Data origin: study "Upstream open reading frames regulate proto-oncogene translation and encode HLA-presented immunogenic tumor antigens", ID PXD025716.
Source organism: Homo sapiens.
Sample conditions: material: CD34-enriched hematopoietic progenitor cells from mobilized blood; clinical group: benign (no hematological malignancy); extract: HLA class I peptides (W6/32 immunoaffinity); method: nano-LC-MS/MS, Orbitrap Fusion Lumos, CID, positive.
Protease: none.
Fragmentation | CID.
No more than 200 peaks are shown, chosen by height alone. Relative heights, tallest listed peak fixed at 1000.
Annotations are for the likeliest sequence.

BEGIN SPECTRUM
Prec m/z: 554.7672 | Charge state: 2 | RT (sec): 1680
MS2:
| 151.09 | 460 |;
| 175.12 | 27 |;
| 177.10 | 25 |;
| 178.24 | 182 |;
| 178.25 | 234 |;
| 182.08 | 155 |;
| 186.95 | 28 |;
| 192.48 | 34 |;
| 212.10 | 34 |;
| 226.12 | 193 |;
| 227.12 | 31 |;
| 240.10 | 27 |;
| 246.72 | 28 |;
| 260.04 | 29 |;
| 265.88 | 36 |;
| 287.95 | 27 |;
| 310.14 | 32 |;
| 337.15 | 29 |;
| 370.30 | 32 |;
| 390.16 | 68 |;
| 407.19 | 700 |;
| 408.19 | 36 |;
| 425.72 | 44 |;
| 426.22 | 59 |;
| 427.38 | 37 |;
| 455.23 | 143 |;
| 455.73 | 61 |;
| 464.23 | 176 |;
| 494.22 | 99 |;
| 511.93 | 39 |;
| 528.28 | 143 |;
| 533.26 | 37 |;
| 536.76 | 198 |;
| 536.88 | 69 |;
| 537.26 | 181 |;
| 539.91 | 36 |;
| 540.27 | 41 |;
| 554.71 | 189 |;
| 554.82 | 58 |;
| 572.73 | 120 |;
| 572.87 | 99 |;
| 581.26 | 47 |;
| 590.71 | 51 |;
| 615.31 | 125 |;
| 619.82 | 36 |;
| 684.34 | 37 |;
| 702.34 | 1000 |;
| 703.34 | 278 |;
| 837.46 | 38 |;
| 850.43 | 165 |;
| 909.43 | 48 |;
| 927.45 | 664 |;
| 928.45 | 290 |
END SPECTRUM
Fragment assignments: 182.08 y1, 310.14 y2, 407.19 y3, 494.22 y4, 581.26 y5, 528.28 b4, 615.31 b5, 702.34 b6, 927.45 b8, 464.23 b8(2+), 390.16 y3-NH3, 455.23 b8-H2O(2+), 226.12 internal PQ, 227.12 internal PQ+i, 408.19 y3+i, 455.73 b8-H2O(2+)+i, 703.34 b6+i, 928.45 b8+i
Assignment: REIESSPQY - almost certain
Mods: none
Elemental formula: C47H73N13O18
Error: +0.2 ppm
Bond coverage: 5 of 8
Taxon: Homo sapiens